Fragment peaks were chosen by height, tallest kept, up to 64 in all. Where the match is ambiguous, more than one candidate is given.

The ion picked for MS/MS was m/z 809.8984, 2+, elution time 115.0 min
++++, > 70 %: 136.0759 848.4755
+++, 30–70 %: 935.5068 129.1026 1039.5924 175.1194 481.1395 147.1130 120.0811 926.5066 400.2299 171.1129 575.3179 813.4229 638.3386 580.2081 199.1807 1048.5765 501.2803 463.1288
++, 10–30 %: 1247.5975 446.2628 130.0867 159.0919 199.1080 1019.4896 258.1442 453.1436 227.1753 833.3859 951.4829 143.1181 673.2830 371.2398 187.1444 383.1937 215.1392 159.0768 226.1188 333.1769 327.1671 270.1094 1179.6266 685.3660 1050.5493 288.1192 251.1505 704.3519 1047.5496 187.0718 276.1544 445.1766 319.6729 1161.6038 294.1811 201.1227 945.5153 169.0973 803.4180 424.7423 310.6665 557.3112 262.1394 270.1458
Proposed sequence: C[+39.9949]SSYVLLQENAPVR
Match confidence: 70%
Peak labels: {"immonium Y": 136.0759, "y9": 1039.5924, "y1": 175.1194, "b4": 481.1395, "y8": 926.5066, "y7": 813.4229, "b5": 580.2081, "b4-H2O": 463.1288, "a4": 453.1436, "y3": 371.2398, "y6": 685.3660}

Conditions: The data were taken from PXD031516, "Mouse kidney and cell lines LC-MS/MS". Derived from Mus musculus. Conditions of this sample: genotype: wild type. Proteolysis was carried out with trypsin. Ions fragmented via HCD.